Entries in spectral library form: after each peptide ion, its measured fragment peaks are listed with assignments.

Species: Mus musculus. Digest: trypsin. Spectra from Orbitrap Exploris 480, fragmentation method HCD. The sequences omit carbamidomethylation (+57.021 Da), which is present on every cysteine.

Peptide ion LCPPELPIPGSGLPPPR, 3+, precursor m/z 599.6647
120.081 16
129.103 6
131.118 8
136.076 24
147.113 8
155.082 14
157.097 33
159.092 10
169.134 8
183.150 9
193.098 6
201.125 8
203.122 14
205.101 43
233.096 22
233.643 14 y4++
234.124 10
244.166 34
249.158 6
274.123 12 b2
277.156 9
281.126 6
299.135 12 int PGSG
324.156 9 int PPE
369.225 8 y3
384.226 14
396.160 17
409.243 5
412.220 17 int PGSGL
430.244 8 y9-H2O++
437.240 24 int PPEL
439.249 41 y9++
461.740 6
466.277 100 y4
489.292 7
523.279 10
577.334 16
597.274 9 b5
610.328 7
619.380 11
636.377 9 y6
647.378 34 int PPELPI
686.354 20
690.422 22
710.353 55 b6
723.414 21 y7
735.887 9
762.437 25 y15++
767.441 5
780.439 24 y8
781.430 6
784.416 44
785.429 9
786.471 5
803.504 20
807.411 6 b7
877.491 72 y9
920.487 12 b8
922.484 8
941.508 8
945.507 6
966.565 39
1040.575 8
1087.640 6 y11
Assignment confidence: very strong, 99%

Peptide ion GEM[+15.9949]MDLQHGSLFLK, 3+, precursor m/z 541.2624
110.071 31 imm(H)
120.081 34 imm(F)
124.039 9
129.102 38 y1-H2O
130.086 28 y1-NH3
131.118 14
136.076 7
141.066 64
147.113 53 y1
159.077 100 a2
159.112 22
167.082 8
169.097 8
175.119 9
185.165 7
187.071 64 b2
187.106 17
198.058 7
200.139 7
203.085 9
242.151 11 int LQ
259.074 9
260.197 23 y2
279.084 8 int M[+15.9949]M
300.194 9
334.106 12 b3
394.110 15 int M[+15.9949]MD
401.234 14 y7++
407.267 9 y3
427.742 9
447.761 16
456.261 7 y8-H2O++
456.752 12 y8-NH3++
457.908 21
479.244 10 y12+++
487.263 7
519.926 12 p-CH4SO+++
520.268 9
521.809 16 y9++
524.317 10
579.320 46 y10++
620.840 8
644.839 38 y11++
652.837 24
664.405 37 y6
668.350 20
677.846 7
686.357 28 y12-CH4SO++
689.870 18
699.418 11
704.401 11
718.358 52 y12++
745.383 10
781.436 16
783.430 7
801.462 47 y7
854.472 8
894.512 17
912.504 8 y8-NH3
929.525 9 y8
1029.463 15
1157.634 13 y10
1158.622 7
1176.526 9
Assignment confidence: strong, 85%
Close rivals: GEMM[+15.9949]DLQHGSLFLK (very weak, 15%)